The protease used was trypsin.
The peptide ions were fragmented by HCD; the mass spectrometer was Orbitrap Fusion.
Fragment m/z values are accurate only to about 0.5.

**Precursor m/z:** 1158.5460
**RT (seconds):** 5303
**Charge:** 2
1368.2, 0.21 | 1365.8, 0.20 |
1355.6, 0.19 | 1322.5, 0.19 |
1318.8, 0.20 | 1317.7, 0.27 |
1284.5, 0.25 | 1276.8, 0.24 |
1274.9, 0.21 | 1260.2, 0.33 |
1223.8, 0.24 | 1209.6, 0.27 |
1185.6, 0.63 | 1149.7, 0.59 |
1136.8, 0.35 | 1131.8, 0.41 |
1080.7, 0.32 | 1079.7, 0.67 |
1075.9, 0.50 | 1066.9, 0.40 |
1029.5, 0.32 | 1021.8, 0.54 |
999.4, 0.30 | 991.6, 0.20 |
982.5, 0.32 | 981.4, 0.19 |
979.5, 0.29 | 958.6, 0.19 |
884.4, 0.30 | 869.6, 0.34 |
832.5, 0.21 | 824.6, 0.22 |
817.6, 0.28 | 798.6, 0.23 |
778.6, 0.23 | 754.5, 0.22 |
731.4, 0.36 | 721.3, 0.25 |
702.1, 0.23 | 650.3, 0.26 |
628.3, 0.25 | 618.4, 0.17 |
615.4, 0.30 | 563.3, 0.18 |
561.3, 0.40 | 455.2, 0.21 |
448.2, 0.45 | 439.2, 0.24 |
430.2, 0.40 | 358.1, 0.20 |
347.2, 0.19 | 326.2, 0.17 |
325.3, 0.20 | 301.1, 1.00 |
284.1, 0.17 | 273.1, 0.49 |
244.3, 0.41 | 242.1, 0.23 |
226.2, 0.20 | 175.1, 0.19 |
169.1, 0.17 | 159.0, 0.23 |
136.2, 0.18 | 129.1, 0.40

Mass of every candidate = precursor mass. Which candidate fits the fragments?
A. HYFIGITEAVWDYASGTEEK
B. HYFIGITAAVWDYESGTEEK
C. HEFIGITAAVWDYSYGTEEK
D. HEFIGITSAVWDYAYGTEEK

Best fit: A

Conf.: very strong, 99%
Peak annotations: y5 563.3, y6 650.3, y7 721.3, y8 884.4, y9 999.4, y10 1185.6, y11 1284.5, y12 1355.6, b2 301.1, b3 448.2, b4 561.3, b5 618.4, b6 731.4, b7 832.5, b11 1317.7, b13++ 798.6, y1-H2O 129.1, y9-H2O 981.4, b2-NH3 284.1, b3-H2O 430.2, a2 273.1, p-H2O++ 1149.7, immonium Y 136.2, immonium W 159.0, b11 iso1 1318.8